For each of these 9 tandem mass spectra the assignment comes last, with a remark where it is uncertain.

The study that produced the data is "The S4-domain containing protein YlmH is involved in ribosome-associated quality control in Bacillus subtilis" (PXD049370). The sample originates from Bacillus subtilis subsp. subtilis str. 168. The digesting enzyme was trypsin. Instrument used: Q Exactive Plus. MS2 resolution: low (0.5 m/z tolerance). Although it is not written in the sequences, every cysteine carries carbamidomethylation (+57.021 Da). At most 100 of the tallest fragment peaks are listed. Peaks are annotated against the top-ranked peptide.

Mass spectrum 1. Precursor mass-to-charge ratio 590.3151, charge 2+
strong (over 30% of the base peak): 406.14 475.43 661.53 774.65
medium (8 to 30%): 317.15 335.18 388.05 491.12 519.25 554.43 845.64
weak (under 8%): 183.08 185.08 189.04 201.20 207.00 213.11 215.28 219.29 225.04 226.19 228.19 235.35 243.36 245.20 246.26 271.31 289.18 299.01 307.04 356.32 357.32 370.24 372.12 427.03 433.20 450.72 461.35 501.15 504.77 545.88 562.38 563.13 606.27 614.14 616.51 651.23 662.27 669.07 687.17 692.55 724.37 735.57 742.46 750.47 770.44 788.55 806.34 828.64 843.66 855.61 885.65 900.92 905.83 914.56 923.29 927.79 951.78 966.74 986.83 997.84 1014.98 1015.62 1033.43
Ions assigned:
mz,ion
246.26,y2 +VK
475.43,y4 +TQ
661.53,y6 +SV
774.65,y7 +I
845.64,y8 +A
335.18,b2 +[Acetyl]-EY
406.14,b3 +A
519.25,b4 +I
806.34,b7 +SVT
356.32,y3-H2O
357.32,y3-NH3
317.15,b2-H2O
1015.62,b9-H2O
491.12,a4
388.05,y7^2 or b3-H2O
Match: [Acetyl]-EYAISVTQVK
Reliability: 90%

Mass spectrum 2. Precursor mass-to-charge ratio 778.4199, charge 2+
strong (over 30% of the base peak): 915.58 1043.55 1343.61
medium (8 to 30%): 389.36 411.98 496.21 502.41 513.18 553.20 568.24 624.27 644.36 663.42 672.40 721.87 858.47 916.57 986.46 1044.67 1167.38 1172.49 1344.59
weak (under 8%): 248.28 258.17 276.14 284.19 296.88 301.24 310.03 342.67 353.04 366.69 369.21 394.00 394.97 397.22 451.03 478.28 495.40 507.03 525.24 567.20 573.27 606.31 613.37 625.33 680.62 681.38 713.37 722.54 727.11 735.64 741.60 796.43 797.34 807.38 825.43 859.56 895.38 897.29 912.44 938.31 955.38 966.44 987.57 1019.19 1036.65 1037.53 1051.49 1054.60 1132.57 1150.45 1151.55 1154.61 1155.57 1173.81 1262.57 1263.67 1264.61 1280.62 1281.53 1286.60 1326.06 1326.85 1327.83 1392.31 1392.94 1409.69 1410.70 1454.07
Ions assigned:
mz,ion
276.14,y2 +EK
389.36,y3 +L
502.41,y4 +L
573.27,y5 +A
644.36,y6 +A
858.47,y8 +VD
915.58,y9 +G
986.46,y10 +A
1043.55,y11 +G
1172.49,y12 +E
1286.60,y13 +N
1343.61,y14 +G
672.40,y14^2
721.87,y15^2 +V
513.18,b5
797.34,b9
912.44,b10 +D
1054.60,b12 +AA
1280.62,b14 +LL
1409.69,b15 +E
258.17,y2-H2O
1154.61,y12-H2O
663.42,y14-H2O^2
496.21,b5-NH3
553.20,b6-NH3
624.27,b7-NH3
895.38,b10-NH3
966.44,b11-NH3
1037.53,b12-NH3
1150.45,b13-NH3
1262.57,b14-H2O
1263.67,b14-NH3
613.37,a7
625.33,b7-NH3 iso1
859.56,y8 iso1
916.57,y9 iso1
987.57,y10 iso1
1044.67,y11 iso1
1151.55,b13-NH3 iso1
1264.61,b14-NH3 iso1
1281.53,b14 iso1
1344.59,y14 iso1
1410.70,b15 iso1
Match: IVGNEGAGVDAALLEK
Reliability: 99%

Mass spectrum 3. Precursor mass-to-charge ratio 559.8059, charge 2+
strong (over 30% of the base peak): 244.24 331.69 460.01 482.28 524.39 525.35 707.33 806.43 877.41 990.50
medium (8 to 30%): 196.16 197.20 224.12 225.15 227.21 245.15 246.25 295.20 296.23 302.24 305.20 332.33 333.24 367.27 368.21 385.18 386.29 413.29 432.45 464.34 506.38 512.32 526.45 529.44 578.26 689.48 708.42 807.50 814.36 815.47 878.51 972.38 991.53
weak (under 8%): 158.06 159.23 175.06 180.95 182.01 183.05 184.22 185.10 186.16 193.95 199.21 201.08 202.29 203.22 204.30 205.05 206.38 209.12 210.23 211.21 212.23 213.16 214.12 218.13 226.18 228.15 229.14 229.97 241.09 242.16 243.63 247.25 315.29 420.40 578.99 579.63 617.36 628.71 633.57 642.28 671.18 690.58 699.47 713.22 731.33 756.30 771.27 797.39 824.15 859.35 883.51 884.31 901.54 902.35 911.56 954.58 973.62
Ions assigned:
mz,ion
218.13,y2 +AK
305.20,y3 +S
578.26,y6 +SAD
707.33,y7 +Q[Deamidated]
806.43,y8 +V
877.41,y9 +A
990.50,y10 +L
242.16,b2 +KL
699.47,b7
814.36,b8 +D
901.54,b9 +S
201.08,y2-NH3
859.35,y9-H2O
224.12,b2-H2O
295.20,b3-H2O
296.23,b3-NH3
797.39,b8-NH3
883.51,b9-H2O
954.58,b10-H2O
708.42,y7 iso1
807.50,y8 iso1
815.47,b8 iso1
878.51,y9 iso1
902.35,b9 iso1
991.53,y10 iso1
Match: KLAVQ[Deamidated]SADSAK
Reliability: 99%

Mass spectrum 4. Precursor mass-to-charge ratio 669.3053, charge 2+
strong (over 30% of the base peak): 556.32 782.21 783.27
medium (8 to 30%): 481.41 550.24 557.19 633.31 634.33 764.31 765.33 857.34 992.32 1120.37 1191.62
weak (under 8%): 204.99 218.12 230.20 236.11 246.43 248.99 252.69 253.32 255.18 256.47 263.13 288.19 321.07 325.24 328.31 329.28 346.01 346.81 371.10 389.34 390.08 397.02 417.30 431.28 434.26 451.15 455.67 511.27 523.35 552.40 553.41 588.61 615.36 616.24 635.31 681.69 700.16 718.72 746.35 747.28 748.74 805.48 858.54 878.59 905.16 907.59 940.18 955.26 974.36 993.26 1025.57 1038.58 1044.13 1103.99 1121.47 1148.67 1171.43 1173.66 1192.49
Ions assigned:
mz,ion
218.12,y2 +AQ
346.01,y3 +Q
556.32,y5 +PI
857.34,y8 +EAT
782.21,b7
992.32,b9 +PI
1120.37,b10 +Q
1191.62,b11 +A
764.31,b7-H2O
974.36,b9-H2O
557.19,y5 iso1
765.33,b7-H2O iso1
783.27,b7 iso1
858.54,y8 iso1
993.26,b9 iso1
1121.47,b10 iso1
1192.49,b11 iso1
Match: M[Oxidation]GFEEATPIQAQ
Reliability: 99%

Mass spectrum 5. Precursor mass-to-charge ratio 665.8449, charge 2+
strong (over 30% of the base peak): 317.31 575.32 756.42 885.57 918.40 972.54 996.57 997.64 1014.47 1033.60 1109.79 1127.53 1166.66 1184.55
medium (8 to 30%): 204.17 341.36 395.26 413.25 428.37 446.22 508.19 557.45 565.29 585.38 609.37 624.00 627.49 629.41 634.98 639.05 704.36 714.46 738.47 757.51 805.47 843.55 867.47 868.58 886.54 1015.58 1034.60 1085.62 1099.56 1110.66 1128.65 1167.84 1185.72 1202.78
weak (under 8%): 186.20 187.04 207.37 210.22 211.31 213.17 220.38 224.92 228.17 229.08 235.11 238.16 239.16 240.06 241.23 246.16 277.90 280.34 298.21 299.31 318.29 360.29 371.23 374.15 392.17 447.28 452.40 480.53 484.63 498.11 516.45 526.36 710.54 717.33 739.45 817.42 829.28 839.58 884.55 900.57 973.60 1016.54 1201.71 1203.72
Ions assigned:
mz,ion
204.17,y2 +GK
317.31,y3 +L
446.22,y4 +E
575.32,y5 +E
704.36,y6 +E
805.47,y7 +T
918.40,y8 +L
1033.60,y9 +D
298.21,b2 +[Acetyl]-VR
413.25,b3 +D
526.36,b4 +L
627.49,b5 +T
756.42,b6 +E
885.57,b7 +E
1014.47,b8 +E
1127.53,b9 +L
1184.55,b10 +G
186.20,y2-H2O
187.04,y2-NH3
900.57,y8-H2O
280.34,b2-H2O
395.26,b3-H2O
609.37,b5-H2O
738.47,b6-H2O
867.47,b7-H2O
996.57,b8-H2O
1166.66,b10-H2O
1099.56,a9
447.28,y4 iso1
757.51,b6 iso1
868.58,b7-H2O iso1
886.54,b7 iso1
997.64,b8-H2O iso1
1015.58,b8 iso1
1034.60,y9 iso1
1128.65,b9 iso1
1167.84,b10-H2O iso1
1185.72,b10 iso1
Match: [Acetyl]-VRDLTEEELGK
Reliability: 90%

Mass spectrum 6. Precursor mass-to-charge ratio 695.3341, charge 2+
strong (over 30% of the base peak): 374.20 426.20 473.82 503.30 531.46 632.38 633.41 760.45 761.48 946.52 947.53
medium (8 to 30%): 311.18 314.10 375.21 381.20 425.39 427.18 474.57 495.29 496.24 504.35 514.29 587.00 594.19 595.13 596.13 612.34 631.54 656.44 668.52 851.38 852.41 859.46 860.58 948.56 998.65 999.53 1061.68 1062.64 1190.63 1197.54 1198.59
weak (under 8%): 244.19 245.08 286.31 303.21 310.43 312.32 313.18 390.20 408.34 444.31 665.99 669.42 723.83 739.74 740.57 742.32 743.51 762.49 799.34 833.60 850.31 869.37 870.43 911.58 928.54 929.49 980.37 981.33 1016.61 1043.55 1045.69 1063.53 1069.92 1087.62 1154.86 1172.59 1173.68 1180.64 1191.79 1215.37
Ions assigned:
mz,ion
303.21,y2 +QR
374.20,y3 +A
503.30,y4 +E
632.38,y5 +E
760.45,y6 +K
859.46,y7 +V
946.52,y8 +S
473.82,y8^2
1061.68,y9 +D
1190.63,y10 +Q[Deamidated]
596.13,y10^2
631.54,y11^2 +A
444.31,b4
1016.61,b9
1087.62,b10 +A
743.51,y6-NH3
928.54,y8-H2O
929.49,y8-NH3
1043.55,y9-H2O
1172.59,y10-H2O
587.00,y10-H2O^2
311.18,b3-H2O
426.20,b4-H2O
514.29,b5-NH3
612.34,b6-H2O
869.37,b8-H2O
870.43,b8-NH3
1197.54,b11-H2O
531.46,y9^2 or b5
375.21,y3 iso1
504.35,y4 iso1
633.41,y5 iso1
761.48,y6 iso1
1062.64,y9 iso1
1191.79,y10 iso1
Match: QAQ[Deamidated]DSVKEEAQR
Reliability: 90%
Competing matches: Q[Deamidated]AQDSVKEEAQR, 5%

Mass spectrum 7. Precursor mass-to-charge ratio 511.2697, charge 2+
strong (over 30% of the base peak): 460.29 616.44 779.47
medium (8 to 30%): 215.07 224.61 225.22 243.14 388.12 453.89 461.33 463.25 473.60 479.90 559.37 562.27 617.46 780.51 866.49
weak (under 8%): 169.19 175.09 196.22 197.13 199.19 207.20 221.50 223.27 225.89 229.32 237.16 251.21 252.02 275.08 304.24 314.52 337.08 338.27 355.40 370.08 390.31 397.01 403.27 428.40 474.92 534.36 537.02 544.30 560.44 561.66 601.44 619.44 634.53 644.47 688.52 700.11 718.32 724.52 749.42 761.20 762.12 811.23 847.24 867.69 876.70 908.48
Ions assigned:
mz,ion
175.09,y1 +R
304.24,y2 +E
403.27,y3 +V
460.29,y4 +G
559.37,y5 +V
616.44,y6 +G
779.47,y7 +Y
390.31,y7^2
866.49,y8 +S
243.14,b2 +[Acetyl]-IS
463.25,b4 +YG
562.27,b5 +V
718.32,b7 +GV
225.22,b2-H2O
388.12,b3-H2O
544.30,b5-H2O
215.07,a2
534.36,a5
461.33,y4 iso1
560.44,y5 iso1
617.46,y6 iso1
780.51,y7 iso1
867.69,y8 iso1
Match: [Acetyl]-ISYGVGVER
Reliability: 80%

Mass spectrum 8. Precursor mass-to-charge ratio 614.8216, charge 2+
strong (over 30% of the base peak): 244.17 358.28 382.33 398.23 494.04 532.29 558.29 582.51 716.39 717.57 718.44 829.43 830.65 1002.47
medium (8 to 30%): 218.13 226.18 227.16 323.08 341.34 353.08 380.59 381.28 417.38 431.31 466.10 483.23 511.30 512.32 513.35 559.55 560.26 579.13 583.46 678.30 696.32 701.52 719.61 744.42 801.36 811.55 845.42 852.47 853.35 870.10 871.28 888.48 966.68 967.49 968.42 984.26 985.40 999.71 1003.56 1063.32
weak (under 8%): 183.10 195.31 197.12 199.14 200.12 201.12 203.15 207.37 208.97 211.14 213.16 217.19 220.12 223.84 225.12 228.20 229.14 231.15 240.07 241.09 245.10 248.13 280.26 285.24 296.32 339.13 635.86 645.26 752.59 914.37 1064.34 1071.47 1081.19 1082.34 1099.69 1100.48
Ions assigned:
mz,ion
244.17,y2 +PK
358.28,y3 +N
558.29,y5 +SL
718.44,y6 +C
888.48,y8 +GI
1002.47,y9 +N
398.23,b4
511.30,b5 +I
985.40,b9
226.18,y2-H2O
1071.47,y10-H2O
323.08,b3-H2O
381.28,b4-NH3
853.35,b8-H2O
967.49,b9-H2O
199.14,a2
719.61,y6 iso1
1003.56,y9 iso1
Match: [Delta:H(2)C(2)]-LSNGICSLNPK
Reliability: 85%

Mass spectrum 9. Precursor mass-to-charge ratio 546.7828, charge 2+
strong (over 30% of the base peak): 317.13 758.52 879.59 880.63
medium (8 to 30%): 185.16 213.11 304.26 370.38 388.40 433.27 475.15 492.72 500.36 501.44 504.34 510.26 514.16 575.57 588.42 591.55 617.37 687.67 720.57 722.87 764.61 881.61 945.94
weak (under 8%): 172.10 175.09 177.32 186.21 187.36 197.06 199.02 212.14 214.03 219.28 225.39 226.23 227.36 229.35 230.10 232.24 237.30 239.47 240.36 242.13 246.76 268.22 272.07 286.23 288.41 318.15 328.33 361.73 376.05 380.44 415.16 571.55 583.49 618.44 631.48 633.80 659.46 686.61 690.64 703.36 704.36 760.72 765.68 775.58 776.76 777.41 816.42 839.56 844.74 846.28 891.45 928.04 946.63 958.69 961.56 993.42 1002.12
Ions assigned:
mz,ion
993.42,y8
213.11,b2 +VI
328.33,b3 +D
475.15,b4 +F
588.42,b5 +I
703.36,b6 +N[Deamidated]
946.63,b8 +NE
185.16,a2
Match: VIDFIN[Deamidated]NEK
Reliability: 75%